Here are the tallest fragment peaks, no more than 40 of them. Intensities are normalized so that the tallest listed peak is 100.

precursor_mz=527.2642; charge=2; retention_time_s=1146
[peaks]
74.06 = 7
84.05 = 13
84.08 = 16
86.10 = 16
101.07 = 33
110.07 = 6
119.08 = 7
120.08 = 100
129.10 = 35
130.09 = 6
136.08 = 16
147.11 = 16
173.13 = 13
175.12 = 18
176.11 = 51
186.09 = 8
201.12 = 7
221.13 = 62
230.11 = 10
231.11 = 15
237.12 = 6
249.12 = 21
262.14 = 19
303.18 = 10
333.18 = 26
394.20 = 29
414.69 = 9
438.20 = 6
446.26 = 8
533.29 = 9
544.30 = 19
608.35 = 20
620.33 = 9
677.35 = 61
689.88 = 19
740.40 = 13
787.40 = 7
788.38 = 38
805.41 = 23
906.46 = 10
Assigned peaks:
147.11	y1
262.14	y2
333.18	y3
446.26	y4
533.29	y5
620.33	y6
677.35	y7
805.41	y8
906.46	y9
249.12	b2
129.10	y1-H2O
130.09	y1-NH3
787.40	y8-H2O
788.38	y8-NH3
394.20	y8-H2O++
231.11	b2-H2O
221.13	a2
173.13	internal SL-CO
201.12	internal SL
230.11	internal TQ
74.06	imm(T)
84.05	imm(Q-NH3)
84.08	imm(K-NH3)
86.10	imm(L/I)
101.07	imm(Q)
120.08	imm(F)
Candidates: {"FTQGSSLADK": "confident"}
PTMs: none | Calculated monoisotopic mass: 1052.5138 Da | Backbone bonds with an ion: 9 of 9 | Protein: Acyl-CoA dehydrogenase (FRAAL3561, Q0RJV6) | Taxon: Frankia alni | Precursor neutral mass: 1052.514 Da | Stretches of unproven order: none

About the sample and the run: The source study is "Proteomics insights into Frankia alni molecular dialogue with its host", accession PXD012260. The sample was sourced from Frankia alni ACN14a. Experimental condition: strain: ACN14a. Proteins were proteolysed with trypsin. Which instrument? Q Exactive.